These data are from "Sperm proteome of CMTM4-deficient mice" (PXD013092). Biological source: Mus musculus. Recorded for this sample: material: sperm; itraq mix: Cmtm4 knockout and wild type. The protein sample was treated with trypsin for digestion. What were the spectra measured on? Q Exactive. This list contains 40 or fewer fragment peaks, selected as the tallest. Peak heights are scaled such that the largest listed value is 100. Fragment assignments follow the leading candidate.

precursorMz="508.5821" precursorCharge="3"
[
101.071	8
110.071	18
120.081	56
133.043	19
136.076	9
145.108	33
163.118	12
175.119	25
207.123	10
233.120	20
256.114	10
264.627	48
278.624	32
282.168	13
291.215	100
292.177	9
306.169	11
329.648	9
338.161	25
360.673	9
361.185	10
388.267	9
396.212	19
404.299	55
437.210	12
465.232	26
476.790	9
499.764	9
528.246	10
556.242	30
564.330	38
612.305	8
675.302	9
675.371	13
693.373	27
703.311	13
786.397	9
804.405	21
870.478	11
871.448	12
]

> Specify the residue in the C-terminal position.
K, that is, lysine.

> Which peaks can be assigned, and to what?
291.215 [y1]; 404.299 [y2]; 564.330 [y3]; 693.373 [y4]; 282.168 [b1]; 396.212 [b2]; 556.242 [b3]; 278.624 [b3 2+]; 703.311 [b4]; 804.405 [y5-NH3]; 528.246 [a3]; 101.071 [Imm-Q]; 110.071 [Imm-H]; 120.081 [Imm-F]; 133.043 [Imm-C(cam)]; 145.108 [tag ion]

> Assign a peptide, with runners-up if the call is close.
{"[iTRAQ4plex]-HNC[Carbamidomethyl]FQEC[Carbamidomethyl]LK[iTRAQ4plex]": 0.99}